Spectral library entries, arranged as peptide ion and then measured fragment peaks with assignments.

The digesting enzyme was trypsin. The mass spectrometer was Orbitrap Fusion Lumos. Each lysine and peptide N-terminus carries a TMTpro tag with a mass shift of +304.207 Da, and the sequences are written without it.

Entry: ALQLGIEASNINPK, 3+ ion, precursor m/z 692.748
202.082 / 4 (int. SN)
226.826 / 6
228.133 / 4 (int. NI)
230.169 / 4
243.133 / 4 (int. IE)
274.689 / 11 (y2++)
300.155 / 4 (int. GIE)
305.213 / 6 (cleaved tag)
309.200 / 11
314.684 / 11
365.742 / 14
376.250 / 11 (b1+)
388.287 / 6
394.252 / 40
436.797 / 3
450.794 / 15
451.322 / 26 (y1+)
489.334 / 16 (b2+)
515.315 / 7
547.368 / 3
548.371 / 100 (y2+)
589.397 / 4 (a3+)
617.393 / 53 (b3+)
644.403 / 5 (y3-H2O+)
645.388 / 6 (y3-NH3+)
662.414 / 34 (y3+)
673.382 / 6
707.912 / 5
730.476 / 27 (b4+)
770.470 / 3 (b5-NH3+)
775.497 / 5 (y4+)
786.486 / 3
787.497 / 84 (b5+)
872.593 / 4
900.582 / 22 (b6+)
1029.622 / 14 (b7+)
1100.661 / 4 (b8+)
1223.765 / 6
1229.781 / 6
1301.735 / 3 (b10+)
Reliability: 0.99

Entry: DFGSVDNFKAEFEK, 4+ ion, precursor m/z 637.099
120.080 / 24 (immonium F)
136.075 / 9
226.817 / 100
226.833 / 20
305.213 / 33 (cleaved tag)
347.180 / 9
369.223 / 19
388.287 / 40
418.298 / 28
420.240 / 17 (b1+)
433.271 / 27
451.318 / 62 (y1+)
489.335 / 10
534.950 / 8
546.357 / 34
562.348 / 9 (y2-H2O+)
566.345 / 12
567.306 / 8 (b2+)
580.359 / 25 (y2+)
588.402 / 22
593.786 / 16
624.328 / 21 (b3+)
633.385 / 8 (int. KAE)
645.427 / 15
650.396 / 20
659.439 / 14
680.409 / 13 (y6++)
693.351 / 22 (b4-H2O+)
706.375 / 13
711.360 / 43 (b4+)
727.431 / 32 (y3+)
745.173 / 9
809.440 / 8 (int. DNFK)
810.435 / 20 (b5+)
856.472 / 14 (y4+)
925.459 / 14 (b6+)
927.510 / 8 (y5+)
1014.461 / 8
1039.501 / 12 (b7+)
1148.593 / 8
Reliability: 0.99